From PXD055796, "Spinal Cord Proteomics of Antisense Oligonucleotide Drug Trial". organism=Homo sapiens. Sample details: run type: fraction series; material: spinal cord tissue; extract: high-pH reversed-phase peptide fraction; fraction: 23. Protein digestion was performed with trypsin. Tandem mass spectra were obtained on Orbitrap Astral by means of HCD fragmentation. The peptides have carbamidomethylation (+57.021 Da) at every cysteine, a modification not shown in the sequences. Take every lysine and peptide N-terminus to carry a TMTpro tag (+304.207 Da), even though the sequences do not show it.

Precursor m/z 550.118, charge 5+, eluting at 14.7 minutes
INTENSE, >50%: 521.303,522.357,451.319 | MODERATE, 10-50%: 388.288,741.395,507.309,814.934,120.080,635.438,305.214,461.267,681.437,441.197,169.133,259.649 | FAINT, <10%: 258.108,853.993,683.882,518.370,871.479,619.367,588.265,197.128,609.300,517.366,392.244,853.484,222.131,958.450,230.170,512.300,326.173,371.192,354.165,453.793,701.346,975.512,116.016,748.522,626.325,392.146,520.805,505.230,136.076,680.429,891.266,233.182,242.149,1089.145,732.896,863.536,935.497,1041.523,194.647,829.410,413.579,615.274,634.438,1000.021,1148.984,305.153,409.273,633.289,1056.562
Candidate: SCGKPVEDFIQELLAK - 0.99
Modifications: only the fixed ones; Elemental formula: C105[13C]21H207N23[15N]6O35S; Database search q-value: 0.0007; Species: Homo sapiens; Residues the ladder does not order: C2-G3, P5-V6
Peak identities: 451.319 y(1), 522.357 y(2), 635.438 y(3), 748.522 y(4), 853.484 y(12)^2, 392.244 b(1), 609.300 b(3), 521.303 b(4)^2, 619.367 b(6)^2, 683.882 b(7)^2, 741.395 b(8)^2, 814.934 b(9)^2, 871.479 b(10)^2, 935.497 b(11)^2, 1000.021 b(12)^2, 1056.562 b(13)^2, 1089.145 y(14)-H2O^2, 512.300 b(4)-H2O^2, 169.133 int(PV-CO), 197.128 int(PV), 242.149 int(IQ), 258.108 int(QE), 371.192 int(IQE), 392.146 int(EDF), 441.197 int(PVED), 505.230 int(EDFI), 588.265 int(PVEDF), 701.346 int(PVEDFI), 120.080 imm(F), 305.214 whole tag, 853.993 y(12)^2 13C